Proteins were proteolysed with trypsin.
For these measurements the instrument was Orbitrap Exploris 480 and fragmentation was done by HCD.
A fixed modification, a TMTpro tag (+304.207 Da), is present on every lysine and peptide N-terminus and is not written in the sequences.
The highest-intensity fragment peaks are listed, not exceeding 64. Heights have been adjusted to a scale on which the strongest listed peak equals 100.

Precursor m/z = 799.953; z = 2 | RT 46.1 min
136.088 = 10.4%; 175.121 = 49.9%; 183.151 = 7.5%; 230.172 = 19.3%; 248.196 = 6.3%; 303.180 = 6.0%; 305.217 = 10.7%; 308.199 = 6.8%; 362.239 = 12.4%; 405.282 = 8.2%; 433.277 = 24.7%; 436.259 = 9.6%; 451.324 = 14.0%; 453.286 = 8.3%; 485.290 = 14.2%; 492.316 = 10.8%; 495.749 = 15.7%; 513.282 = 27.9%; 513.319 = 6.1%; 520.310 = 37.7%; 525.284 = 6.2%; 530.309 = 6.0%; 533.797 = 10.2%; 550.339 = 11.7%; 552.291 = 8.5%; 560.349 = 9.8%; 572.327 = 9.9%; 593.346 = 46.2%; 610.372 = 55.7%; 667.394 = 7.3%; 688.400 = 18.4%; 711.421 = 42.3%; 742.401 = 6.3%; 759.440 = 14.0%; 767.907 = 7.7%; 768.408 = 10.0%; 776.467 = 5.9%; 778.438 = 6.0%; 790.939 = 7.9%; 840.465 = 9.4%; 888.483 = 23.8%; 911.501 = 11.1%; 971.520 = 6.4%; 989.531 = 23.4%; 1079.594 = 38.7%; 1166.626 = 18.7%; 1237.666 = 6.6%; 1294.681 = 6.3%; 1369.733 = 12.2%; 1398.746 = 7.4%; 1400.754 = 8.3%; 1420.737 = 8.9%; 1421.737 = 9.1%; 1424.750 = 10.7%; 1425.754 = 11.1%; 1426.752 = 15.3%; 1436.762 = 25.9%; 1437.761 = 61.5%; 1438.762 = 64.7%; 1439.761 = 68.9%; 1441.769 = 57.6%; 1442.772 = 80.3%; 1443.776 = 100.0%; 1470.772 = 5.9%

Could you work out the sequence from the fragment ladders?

The precursor appears at m/z 799.953 with charge 2+; its neutral mass is 1597.891 Da.

Series: y; read from: C-terminus; start: water plus a proton (19.018):
y1 175.121: +156.103 = R
y2 303.180: +128.059 = Q
y4 513.319: +210.139 = possibly L/I + P
y5 610.372: +97.053 = P
y6 711.421: +101.049 = T
y7 840.465: +129.044 = E
y8 911.501: +71.036 = A
y10 1079.594: +168.093 = possibly A + P
y11 1166.626: +87.032 = S
y12 1237.666: +71.040 = A
The last y ion falls 361.23 short of MH+, which corresponds to G with the terminal +304.21

b-ion ladder, read starting at the N-terminus, from a single proton (1.007):
b1 362.239: +361.232 = G with the terminal +304.21
b2 433.277: +71.038 = A
b3 520.310: +87.033 = S
b5 688.400: +168.090 = possibly A + P
b6 759.440: +71.040 = A
b7 888.483: +129.043 = E
b8 989.531: +101.048 = T

From these steps alone: GAS[168.090]AETP[210.139]QR.

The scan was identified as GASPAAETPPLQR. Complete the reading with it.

168.090 Da is PA, whose residues add up to 168.090.
210.139 Da is PL, whose residues add up to 210.137.
Total: 1597.875 Da calculated, 1597.891 Da from the precursor.

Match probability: 99%
Peak labels:
- 175.121: y1 +R
- 303.180: y2 +Q
- 513.319: y4 +PL
- 610.372: y5 +P
- 711.421: y6 +T
- 840.465: y7 +E
- 911.501: y8 +A
- 1079.594: y10 +PA
- 1166.626: y11 +S
- 1237.666: y12 +A
- 362.239: b1 +G
- 433.277: b2 +A
- 520.310: b3 +S
- 688.400: b5 +PA
- 759.440: b6 +A
- 888.483: b7 +E
- 989.531: b8 +T
- 593.346: y5-NH3
- 971.520: b8-H2O
- 405.282: a2
- 492.316: a3
- 790.939: p-H2O++
- 308.199: internal-PPL
- 436.259: internal-PPLQ
- 305.217: intact tag